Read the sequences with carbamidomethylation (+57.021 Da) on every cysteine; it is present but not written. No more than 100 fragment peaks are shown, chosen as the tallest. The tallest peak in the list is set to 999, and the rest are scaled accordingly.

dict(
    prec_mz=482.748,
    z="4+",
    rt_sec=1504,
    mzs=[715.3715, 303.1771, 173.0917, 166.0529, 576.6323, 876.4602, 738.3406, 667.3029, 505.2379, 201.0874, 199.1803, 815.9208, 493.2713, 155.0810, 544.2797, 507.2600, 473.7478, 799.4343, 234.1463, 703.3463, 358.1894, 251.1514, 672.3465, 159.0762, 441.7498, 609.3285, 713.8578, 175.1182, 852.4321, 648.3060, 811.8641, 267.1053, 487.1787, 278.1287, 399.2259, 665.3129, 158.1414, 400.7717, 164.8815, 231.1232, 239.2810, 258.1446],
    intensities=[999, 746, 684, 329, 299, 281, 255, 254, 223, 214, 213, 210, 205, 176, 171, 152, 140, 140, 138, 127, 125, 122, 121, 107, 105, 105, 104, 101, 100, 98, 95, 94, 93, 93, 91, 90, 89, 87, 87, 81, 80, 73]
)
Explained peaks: a2 at 173.0917, y1 at 175.1182, b2 at 201.0874, y2 at 303.1771, y6(2+) at 358.1894, y4 at 505.2379, y14(3+) at 544.2797, y15(3+) at 576.6323, y12(2+) at 703.3463, y6 at 715.3715, y14(2+) at 815.9208, y7 at 852.4321
Ranked matches: {"AEPPKTDVTHHPISDQR": "99%"}
Formula: C82H130N26O28; Bond coverage: 8 of 16; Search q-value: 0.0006; Precursor neutral mass: 1926.963 Da

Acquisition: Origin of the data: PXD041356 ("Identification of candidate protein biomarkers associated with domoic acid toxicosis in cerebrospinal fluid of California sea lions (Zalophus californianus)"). The sample was taken from Zalophus californianus. Proteomics of cerebrospinal fluid from stranded California sea lions to find candidate biomarkers of domoic acid toxicosis. Animals were grouped as acute toxicosis (n=8), chronic toxicosis (n=19) or no toxicosis (n=13), with 40 post-mortem CSF samples analysed label-free. Protein cleavage by trypsin. Note that the instrument was Orbitrap Fusion Lumos.